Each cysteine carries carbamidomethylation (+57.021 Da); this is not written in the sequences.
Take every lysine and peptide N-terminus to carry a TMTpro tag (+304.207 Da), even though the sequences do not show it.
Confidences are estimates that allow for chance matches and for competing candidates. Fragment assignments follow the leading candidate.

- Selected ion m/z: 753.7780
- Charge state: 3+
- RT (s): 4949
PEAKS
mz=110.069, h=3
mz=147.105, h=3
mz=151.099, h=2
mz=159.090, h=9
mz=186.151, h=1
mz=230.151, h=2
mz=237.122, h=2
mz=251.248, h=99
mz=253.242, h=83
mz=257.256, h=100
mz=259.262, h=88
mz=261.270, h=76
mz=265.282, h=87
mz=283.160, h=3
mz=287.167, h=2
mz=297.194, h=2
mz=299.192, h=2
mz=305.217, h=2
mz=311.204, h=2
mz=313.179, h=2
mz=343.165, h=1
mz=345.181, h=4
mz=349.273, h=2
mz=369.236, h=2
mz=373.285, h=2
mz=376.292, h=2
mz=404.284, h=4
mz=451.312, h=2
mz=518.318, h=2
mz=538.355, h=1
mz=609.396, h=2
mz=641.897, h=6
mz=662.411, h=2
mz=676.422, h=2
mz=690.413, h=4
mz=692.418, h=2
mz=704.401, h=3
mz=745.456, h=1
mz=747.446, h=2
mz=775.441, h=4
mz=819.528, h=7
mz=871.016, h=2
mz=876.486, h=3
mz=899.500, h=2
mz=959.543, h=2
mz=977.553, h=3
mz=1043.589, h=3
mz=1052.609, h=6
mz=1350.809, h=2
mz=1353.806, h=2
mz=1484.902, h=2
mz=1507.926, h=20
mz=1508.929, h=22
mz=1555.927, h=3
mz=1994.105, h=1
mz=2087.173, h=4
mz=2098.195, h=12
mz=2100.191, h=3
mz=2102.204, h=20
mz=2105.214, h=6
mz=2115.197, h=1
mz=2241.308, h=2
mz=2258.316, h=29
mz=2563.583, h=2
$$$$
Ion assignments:
451.312  y1
641.897  y6++
692.418  y7++
1484.902  y8
1555.927  y9
404.284  b1
518.318  b2
704.401  b3
775.441  b4
876.486  b5
977.553  b6
959.543  b6-H2O
376.292  a1
676.422  a3
747.446  a4
159.090  imm(W)
Peptide call: VNWATTPSSQKK 0.90
Modifications: only the fixed ones; Calculated monoisotopic mass: 2258.3205 Da; Explained intensity: 7%; Bond coverage: 7 of 11; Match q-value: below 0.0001; Observed mass: 2258.312 Da

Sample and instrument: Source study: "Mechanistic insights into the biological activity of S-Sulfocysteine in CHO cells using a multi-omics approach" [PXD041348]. The sample derives from Cricetulus griseus. Proteins were proteolysed with trypsin. Spectrometer: timsTOF Pro.